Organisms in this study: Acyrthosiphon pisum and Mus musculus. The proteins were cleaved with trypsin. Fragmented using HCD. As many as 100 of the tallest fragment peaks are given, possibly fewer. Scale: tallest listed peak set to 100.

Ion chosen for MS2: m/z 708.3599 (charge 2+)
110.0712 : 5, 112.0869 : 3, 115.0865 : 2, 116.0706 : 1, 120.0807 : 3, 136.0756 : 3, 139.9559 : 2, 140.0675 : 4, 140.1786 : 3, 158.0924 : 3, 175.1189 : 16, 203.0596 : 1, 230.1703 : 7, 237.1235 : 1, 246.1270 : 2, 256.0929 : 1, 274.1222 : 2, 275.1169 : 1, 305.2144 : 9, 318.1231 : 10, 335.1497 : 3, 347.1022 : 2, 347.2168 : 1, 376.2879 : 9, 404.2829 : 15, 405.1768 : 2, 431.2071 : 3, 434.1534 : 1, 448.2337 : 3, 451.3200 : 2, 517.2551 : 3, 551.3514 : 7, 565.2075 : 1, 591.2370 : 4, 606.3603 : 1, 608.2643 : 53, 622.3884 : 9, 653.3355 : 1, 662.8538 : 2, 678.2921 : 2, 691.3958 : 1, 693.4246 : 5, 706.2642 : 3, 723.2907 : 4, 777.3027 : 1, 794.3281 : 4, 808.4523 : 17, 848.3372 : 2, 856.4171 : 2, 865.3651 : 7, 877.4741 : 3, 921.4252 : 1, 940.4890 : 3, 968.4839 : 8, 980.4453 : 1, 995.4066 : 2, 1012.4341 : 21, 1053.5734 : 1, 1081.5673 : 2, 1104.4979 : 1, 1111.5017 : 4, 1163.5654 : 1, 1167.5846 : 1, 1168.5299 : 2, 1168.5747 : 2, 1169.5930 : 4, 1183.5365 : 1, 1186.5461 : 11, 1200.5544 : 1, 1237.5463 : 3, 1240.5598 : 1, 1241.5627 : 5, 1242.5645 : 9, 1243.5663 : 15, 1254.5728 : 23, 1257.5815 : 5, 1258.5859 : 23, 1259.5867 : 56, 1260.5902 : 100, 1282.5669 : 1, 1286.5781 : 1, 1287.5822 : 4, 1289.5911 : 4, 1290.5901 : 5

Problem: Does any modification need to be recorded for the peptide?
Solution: Affirmative: a TMTpro tag on the N-terminus, carbamidomethylation on C6 and carbamidomethylation on C8.

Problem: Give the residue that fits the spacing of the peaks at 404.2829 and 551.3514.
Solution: The residue matching the gap of 147.0685 is phenylalanine (F), residue mass 147.0684.

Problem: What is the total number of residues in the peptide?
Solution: 9 residues in total.

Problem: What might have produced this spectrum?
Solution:
1. [+304.2071]-VFAADC[+57.0215]LC[+57.0215]R	0.99

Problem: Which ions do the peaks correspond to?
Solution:
175.1189	y1
335.1497	y2
448.2337	y3
608.2643	y4
723.2907	y5
794.3281	y6
865.3651	y7
1012.4341	y8
404.2829	b1
551.3514	b2
622.3884	b3
693.4246	b4
808.4523	b5
968.4839	b6
1081.5673	b7
158.0924	y1-NH3
318.1231	y2-NH3
431.2071	y3-NH3
591.2370	y4-NH3
706.2642	y5-NH3
777.3027	y6-NH3
848.3372	y7-NH3
995.4066	y8-NH3
376.2879	a1
940.4890	a6
1053.5734	a7
347.1022	internal ADC[+57.0215]
405.1768	internal FAAD
434.1534	internal C[+57.0215]LC[+57.0215]
112.0869	imm. R-NH3
120.0807	imm. F
305.2144	tag ion